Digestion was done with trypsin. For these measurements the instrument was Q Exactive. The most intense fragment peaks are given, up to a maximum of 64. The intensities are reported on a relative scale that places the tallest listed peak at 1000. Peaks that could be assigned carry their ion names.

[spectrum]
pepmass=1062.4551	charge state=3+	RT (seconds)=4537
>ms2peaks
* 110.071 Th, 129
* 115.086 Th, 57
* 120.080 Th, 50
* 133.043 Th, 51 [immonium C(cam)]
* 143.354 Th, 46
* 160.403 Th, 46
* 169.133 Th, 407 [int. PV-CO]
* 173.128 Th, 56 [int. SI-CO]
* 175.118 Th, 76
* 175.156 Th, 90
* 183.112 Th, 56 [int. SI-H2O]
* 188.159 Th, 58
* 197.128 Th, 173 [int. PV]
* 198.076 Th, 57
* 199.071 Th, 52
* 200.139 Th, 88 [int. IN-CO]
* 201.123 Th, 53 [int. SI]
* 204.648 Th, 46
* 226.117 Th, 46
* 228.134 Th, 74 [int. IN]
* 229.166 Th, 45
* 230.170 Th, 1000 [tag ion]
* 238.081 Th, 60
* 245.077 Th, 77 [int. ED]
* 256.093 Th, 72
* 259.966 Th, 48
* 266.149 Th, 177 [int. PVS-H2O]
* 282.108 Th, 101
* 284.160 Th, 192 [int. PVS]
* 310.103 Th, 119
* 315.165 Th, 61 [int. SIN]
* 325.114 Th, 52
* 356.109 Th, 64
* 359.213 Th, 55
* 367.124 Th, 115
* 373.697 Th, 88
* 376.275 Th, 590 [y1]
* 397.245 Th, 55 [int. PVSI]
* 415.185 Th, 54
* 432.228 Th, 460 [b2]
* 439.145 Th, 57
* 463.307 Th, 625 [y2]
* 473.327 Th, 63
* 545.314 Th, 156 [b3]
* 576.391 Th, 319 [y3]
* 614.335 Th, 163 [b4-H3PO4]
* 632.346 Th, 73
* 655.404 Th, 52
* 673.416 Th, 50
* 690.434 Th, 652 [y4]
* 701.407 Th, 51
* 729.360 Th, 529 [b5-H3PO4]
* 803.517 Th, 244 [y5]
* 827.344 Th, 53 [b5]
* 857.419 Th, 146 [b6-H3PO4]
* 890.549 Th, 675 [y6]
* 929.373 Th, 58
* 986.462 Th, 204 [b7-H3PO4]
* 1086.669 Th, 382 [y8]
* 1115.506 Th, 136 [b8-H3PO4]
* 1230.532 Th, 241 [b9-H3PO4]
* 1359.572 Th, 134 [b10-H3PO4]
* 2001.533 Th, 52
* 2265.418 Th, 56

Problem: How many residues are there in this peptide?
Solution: Residue count: 23.

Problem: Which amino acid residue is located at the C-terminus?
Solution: Lysine, symbol K.

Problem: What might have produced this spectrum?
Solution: (+229.16)-SDIS(+79.97)DQEEDEES(+79.97)EGC(+57.02)PVSINLSK(+229.16), firm, 99%

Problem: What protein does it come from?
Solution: Pericentriolar material 1 protein (PCM1, Q15154), residues 1765 to 1787.

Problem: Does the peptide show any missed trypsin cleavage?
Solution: No missed cleavages.